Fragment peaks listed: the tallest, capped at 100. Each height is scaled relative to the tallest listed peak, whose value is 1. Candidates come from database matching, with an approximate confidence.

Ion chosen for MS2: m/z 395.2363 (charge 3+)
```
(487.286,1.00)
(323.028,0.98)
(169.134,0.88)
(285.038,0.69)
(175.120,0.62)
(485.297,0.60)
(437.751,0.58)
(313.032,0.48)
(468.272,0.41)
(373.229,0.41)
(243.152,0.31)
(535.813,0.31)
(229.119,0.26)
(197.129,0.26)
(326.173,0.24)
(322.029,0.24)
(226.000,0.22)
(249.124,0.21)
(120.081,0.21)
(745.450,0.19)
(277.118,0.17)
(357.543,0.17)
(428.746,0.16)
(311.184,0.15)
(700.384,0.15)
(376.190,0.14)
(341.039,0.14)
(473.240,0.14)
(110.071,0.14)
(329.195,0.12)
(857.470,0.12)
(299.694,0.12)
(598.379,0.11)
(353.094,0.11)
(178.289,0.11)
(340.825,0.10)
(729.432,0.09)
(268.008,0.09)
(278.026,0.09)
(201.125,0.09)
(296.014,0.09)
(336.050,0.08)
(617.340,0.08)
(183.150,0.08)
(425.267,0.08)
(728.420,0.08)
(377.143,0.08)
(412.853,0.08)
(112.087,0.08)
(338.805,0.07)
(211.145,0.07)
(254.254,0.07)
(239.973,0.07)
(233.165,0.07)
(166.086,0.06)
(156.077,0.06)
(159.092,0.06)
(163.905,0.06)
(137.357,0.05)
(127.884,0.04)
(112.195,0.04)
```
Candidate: IPVEFLPGRR
Estimated probability: 0.99
Theoretical neutral mass: 1182.6873 Da; Intensity explained: 63%; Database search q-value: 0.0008
Peak assignments:
175.120,y1
485.297,y4
243.152,y4++
598.379,y5
299.694,y5++
745.450,y6
373.229,y6++
437.751,y7++
487.286,y8++
535.813,y9++
357.543,y9+++
211.145,b2
468.272,y4-NH3
728.420,y6-NH3
857.470,y7-NH3
428.746,y7-H2O++
183.150,a2
169.134,internal PV-CO
197.129,internal PV
201.125,internal VE-CO
229.119,internal VE
249.124,internal EF-CO
277.118,internal EF
311.184,internal PGR
326.173,internal PVE
376.190,internal VEF
473.240,internal PVEF
112.087,imm(R-NH3)
120.081,imm(F)

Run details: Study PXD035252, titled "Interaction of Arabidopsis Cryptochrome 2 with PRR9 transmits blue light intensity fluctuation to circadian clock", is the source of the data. The sample material stems from Arabidopsis thaliana. Conditions of this sample: genotype: PRR9:PRR9-GFP transgenic; material: seedlings; treatment: blue light 40 µmol m-2 s-1; time: 5 h blue light from ZT0 (ZT5); medium: MS medium with 3% sucrose; extract: GFP-Trap immunoprecipitation of PRR9-GFP, on-bead trypsin digest. For digestion, trypsin was used. Instrument and fragmentation method: Orbitrap Fusion Lumos, HCD.